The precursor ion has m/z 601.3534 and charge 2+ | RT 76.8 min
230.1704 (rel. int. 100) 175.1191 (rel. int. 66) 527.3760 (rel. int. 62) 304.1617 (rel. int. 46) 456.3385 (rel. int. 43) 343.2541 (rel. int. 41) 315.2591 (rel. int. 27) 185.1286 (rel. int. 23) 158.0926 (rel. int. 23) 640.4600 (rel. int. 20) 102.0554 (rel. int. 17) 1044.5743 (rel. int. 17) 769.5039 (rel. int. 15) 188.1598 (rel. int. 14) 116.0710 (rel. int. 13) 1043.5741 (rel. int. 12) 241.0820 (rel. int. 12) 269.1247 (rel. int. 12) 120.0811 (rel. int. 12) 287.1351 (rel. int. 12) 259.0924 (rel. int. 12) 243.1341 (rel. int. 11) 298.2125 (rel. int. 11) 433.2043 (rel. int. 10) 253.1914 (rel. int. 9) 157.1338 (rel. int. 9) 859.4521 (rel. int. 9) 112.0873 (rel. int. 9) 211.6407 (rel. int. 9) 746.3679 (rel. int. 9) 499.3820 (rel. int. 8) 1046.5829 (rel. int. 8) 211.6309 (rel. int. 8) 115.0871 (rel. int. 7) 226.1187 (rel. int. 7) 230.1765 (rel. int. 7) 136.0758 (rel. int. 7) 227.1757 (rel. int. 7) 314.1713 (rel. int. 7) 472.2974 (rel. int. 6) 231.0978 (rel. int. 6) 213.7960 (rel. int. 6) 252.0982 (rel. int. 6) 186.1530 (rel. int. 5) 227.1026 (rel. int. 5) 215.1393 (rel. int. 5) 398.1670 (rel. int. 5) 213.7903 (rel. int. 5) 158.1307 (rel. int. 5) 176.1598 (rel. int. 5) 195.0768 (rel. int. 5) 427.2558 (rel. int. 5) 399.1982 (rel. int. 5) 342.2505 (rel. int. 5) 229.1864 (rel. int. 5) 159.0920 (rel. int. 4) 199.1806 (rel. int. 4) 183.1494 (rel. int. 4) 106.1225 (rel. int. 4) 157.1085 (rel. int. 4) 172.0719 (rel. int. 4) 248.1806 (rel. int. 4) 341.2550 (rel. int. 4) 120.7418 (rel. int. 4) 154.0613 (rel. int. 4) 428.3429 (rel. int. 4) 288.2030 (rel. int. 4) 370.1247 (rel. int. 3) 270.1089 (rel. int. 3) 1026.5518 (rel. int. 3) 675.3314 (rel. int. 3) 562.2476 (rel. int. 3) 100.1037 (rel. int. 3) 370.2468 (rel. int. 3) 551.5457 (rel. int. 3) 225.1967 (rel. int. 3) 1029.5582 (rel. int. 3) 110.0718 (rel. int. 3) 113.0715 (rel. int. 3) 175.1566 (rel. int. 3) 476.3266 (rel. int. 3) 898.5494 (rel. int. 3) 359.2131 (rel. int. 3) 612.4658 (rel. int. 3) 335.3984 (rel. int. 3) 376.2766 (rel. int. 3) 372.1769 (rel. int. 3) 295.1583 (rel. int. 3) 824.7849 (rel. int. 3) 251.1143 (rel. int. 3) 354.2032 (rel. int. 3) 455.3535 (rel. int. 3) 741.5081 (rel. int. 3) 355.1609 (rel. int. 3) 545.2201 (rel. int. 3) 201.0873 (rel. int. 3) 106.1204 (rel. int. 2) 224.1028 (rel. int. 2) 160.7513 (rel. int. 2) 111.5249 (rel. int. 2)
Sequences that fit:
  [TMT6plex]-LLAIEEER (0.99)
Molecular formula: C50[13C]4H93N12[15N]O17; Precursor error: +0.5 ppm; Matched intensity: 66%; Backbone bonds with an ion: 7 of 7; Protein match: Paired amphipathic helix protein Sin3a (Sin3A, A0A0B4K765); Position in protein: 1531-1538; Measured neutral mass: 1200.692 Da; Residues the ladder does not order: none
Marked peaks: E immonium 102.0554 | R-NH3 immonium 112.0873 | y1-H2O 157.1085 | internal-LA-CO 157.1338 | y1-NH3 158.0926 | y1 175.1191 | internal-LA 185.1286 | internal-IE-CO 215.1393 | intact tag 230.1704 | internal-EE-CO 231.0978 | internal-EE-H2O 241.0820 | internal-IE 243.1341 | internal-EE 259.0924 | y2-NH3 287.1351 | internal-LAI 298.2125 | y2 304.1617 | internal-AIE 314.1713 | a1 315.2591 | b1 343.2541 | internal-IEE 372.1769 | internal-LAIE 427.2558 | a2 428.3429 | y3 433.2043 | b2 456.3385 | a3 499.3820 | b3 527.3760 | y4-NH3 545.2201 | y4 562.2476 | a4 612.4658 | b4 640.4600 | y5 675.3314 | a5 741.5081 | y6 746.3679 | b5 769.5039 | y7 859.4521 | b6 898.5494

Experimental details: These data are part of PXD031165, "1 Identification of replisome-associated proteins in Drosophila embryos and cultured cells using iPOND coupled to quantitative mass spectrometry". organism=Drosophila melanogaster. The sample: material: whole embryos; time: 3-5 h after egg laying (post-MZT); extract: iPOND streptavidin pull-down of EdU-labelled nascent chromatin; multiplexed conditions: EdU pulse and thymidine chase replicates. The digest was prepared with trypsin. The method of fragmentation was HCD.